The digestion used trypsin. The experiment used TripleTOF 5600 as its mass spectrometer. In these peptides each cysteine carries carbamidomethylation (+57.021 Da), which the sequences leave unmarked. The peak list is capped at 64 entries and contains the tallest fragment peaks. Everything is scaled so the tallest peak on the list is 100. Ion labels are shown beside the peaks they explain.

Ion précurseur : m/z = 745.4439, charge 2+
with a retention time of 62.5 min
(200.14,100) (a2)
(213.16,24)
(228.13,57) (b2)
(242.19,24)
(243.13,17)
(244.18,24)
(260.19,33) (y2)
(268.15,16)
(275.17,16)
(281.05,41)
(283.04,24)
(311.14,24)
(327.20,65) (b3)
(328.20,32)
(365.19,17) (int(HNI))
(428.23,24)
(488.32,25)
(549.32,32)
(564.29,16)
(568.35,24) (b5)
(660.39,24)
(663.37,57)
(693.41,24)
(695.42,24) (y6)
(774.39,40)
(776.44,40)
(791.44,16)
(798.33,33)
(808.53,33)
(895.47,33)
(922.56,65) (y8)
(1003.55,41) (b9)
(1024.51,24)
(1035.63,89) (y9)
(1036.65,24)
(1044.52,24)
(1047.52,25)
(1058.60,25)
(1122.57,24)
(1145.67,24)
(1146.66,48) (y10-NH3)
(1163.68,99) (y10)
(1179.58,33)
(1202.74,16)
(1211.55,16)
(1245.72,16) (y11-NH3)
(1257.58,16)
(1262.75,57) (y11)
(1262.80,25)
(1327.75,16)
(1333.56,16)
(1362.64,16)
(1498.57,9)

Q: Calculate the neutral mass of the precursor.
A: 1488.873 Da, which is the difference m/z − 1.00728 multiplied by 2.

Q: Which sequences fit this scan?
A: NLVQLNLAHNILK
Conf.: high
Lower-ranked matches: none

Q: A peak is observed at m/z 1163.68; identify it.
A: At m/z 1163.68: y10, corresponding to the last 10 residues (QLNLAHNILK), charge 1+.

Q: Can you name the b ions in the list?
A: b2, b3, b5 and b9.

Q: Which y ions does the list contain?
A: y2, y6, y8, y9, y10 and y11.

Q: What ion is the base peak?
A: At m/z 200.14 the ion is a2, which denotes the first 2 residues (NL), charge 1+, minus CO.